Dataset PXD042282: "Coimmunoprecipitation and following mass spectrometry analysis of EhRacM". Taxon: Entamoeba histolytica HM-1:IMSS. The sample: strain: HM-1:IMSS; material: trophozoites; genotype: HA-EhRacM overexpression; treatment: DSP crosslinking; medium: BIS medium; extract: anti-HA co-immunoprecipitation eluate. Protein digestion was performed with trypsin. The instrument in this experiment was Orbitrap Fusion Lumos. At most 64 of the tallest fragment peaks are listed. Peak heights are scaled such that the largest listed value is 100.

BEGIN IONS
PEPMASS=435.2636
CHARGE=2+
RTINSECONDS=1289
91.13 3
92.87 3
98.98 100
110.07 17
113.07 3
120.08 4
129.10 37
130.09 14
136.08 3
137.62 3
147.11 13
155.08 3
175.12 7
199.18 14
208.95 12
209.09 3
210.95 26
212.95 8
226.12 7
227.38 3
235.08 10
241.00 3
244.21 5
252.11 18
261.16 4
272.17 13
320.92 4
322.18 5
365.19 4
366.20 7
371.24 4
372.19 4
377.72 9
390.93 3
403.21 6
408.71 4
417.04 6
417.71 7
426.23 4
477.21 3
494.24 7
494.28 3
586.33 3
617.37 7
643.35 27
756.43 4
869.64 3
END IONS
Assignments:
| m/z | ion |
|---|---|
| 175.12 | y1 |
| 272.17 | y2 |
| 586.33 | y5 |
| 643.35 | y6 |
| 322.18 | y6^2 |
| 756.43 | y7 |
| 199.18 | a2 |
Candidates, best first:
- LIGGKEPR - 99%
Mods: none | Explained intensity: 16% | From protein: EGF-like domain-containing protein (EHI_006980, A0A8U0WPN4) | Position in protein: 20-27 | Organism: Entamoeba histolytica | Precursor neutral mass: 868.513 Da